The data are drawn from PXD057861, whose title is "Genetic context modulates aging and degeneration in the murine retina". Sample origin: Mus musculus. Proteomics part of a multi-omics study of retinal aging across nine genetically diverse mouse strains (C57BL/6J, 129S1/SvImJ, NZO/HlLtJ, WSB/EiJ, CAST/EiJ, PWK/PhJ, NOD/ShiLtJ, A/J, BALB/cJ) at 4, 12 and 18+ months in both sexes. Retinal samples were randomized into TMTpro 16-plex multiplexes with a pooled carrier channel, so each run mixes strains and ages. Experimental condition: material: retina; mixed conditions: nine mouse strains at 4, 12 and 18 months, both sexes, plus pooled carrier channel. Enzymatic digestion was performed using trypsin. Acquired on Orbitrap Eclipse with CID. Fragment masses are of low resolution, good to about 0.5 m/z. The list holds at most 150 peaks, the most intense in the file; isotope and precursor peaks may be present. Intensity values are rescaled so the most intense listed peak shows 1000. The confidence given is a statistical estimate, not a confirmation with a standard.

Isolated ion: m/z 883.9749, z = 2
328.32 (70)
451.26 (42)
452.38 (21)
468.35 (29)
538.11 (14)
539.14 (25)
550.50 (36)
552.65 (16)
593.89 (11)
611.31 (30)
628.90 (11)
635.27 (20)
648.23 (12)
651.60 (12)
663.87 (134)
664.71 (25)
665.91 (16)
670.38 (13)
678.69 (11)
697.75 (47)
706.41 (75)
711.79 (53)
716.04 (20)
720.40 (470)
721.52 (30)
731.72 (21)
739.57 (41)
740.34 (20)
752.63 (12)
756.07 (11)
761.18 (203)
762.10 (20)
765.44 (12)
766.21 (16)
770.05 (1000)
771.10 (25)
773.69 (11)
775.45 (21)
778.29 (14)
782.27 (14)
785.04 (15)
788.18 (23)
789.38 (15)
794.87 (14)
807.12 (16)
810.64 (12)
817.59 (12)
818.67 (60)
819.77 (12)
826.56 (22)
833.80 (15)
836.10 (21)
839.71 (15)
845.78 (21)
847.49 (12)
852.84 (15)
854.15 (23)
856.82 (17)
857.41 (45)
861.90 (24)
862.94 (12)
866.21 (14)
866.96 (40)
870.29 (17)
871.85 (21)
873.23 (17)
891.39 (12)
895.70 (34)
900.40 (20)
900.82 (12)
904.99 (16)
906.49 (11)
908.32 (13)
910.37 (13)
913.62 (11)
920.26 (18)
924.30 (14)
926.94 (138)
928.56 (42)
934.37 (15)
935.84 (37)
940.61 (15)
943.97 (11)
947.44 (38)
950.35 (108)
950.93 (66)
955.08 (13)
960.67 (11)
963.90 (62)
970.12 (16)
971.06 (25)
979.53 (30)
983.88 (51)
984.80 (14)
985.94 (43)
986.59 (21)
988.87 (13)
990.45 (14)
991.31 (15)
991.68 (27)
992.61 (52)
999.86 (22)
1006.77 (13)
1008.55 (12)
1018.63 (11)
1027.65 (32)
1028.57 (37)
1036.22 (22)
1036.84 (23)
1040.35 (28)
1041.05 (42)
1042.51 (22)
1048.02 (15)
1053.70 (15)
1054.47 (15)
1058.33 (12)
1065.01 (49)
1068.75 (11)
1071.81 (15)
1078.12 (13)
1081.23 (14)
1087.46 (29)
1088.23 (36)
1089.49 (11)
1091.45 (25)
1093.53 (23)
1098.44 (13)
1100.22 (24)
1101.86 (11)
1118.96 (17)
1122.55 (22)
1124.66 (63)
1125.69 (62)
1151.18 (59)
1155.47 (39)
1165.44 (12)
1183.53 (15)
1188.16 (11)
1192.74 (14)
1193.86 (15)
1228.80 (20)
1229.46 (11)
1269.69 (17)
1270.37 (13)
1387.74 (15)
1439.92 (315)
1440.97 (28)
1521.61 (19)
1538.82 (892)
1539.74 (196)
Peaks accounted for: y3 = 328.32; y9 = 1028.57; y11 = 1228.80; b1 = 468.35; b4 = 739.57; b6 = 1027.65; b10 = 1439.92; b11 = 1538.82; y10-NH3 = 1124.66; b10 isotope = 1440.97; b11 isotope = 1539.74
Match: [TMTpro]-YASIC[Carbamidomethyl]QQNGIVPI (confidence 90%); alternatively [TMTpro]-YASIC[Carbamidomethyl]QQNGLVPI (confidence 10%)
PTMs: a TMTpro tag on the N-terminus and carbamidomethylation on C5 | Calculated mass: 1765.9357 Da | Mass error: -0.3 ppm | Matched intensity: 26% | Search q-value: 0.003 | Neutral mass: 1765.935 Da | Cleavage: one end was not made by the enzyme